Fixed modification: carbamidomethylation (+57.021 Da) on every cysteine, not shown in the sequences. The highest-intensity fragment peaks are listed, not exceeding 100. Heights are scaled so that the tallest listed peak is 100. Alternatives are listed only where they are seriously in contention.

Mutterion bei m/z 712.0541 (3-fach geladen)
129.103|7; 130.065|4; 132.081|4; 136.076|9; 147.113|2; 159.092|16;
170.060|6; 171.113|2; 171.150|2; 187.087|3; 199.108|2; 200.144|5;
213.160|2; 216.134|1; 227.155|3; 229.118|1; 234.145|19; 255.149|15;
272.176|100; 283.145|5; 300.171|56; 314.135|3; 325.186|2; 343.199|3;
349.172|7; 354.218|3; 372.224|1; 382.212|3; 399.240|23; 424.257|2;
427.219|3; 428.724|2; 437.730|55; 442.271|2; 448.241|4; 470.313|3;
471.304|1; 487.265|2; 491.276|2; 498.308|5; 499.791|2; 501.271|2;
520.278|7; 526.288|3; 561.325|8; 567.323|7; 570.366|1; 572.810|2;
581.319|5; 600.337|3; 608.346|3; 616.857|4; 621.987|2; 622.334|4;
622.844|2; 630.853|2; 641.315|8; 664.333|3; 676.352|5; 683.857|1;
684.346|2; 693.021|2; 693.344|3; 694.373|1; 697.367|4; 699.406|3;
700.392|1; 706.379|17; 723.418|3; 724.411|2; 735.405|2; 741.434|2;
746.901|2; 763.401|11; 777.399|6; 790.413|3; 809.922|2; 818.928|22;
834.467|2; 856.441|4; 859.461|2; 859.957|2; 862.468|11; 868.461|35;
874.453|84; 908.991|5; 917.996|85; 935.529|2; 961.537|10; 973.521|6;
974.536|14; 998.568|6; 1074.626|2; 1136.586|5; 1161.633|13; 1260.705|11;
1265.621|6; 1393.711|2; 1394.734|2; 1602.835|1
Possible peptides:
#1 WIVVGSVKEYVPTDLVDSK: 0.99
Elemental formula: C99H156N22O30; Precursor error: +2.2 ppm; Stretches of unproven order: none
Peak annotations: 147.11: y1 | 234.15: y2 | 349.17: y3 | 448.24: y4 | 561.33: y5 | 676.35: y6 | 777.40: y7 | 874.45: y8 | 437.73: y8(2+) | 973.52: y9 | 487.27: y9(2+) | 1136.59: y10 | 1265.62: y11 | 1393.71: y12 | 697.37: y12(2+) | 746.90: y13(2+) | 790.41: y14(2+) | 818.93: y15(2+) | 868.46: y16(2+) | 918.00: y17(2+) | 974.54: y18(2+) | 300.17: b2 | 399.24: b3 | 498.31: b4 | 741.43: b7 | 998.57: b9 | 499.79: b9(2+) | 1161.63: b10 | 581.32: b10(2+) | 1260.71: b11 | 630.85: b11(2+) | 129.10: y1-H2O | 216.13: y2-H2O | 856.44: y8-H2O | 428.72: y8-H2O(2+) | 809.92: y15-H2O(2+) | 859.46: y16-H2O(2+) | 908.99: y17-H2O(2+) | 723.42: b7-H2O | 491.28: b9-NH3(2+) | 572.81: b10-NH3(2+) | 622.33: b11-NH3(2+) | 272.18: a2 | 470.31: a4 | 706.38: precursor-NH3(3+) | 171.11: int. PT-CO | 199.11: int. PT | 213.16: int. IV | 229.12: int. DL | 314.14: int. PTD | 343.20: int. VVGS | 372.22: int. GSVK | 427.22: int. PTDL | 520.28: int. VKEY | 526.29: int. PTDLV | 641.32: int. PTDLVD | 136.08: immonium Y | 159.09: immonium W | 859.96: y16-H2O(2+) 13C

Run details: Conditions of this sample: run type: standard. Fragment ions were generated by HCD. The sample consists of synthetic peptides.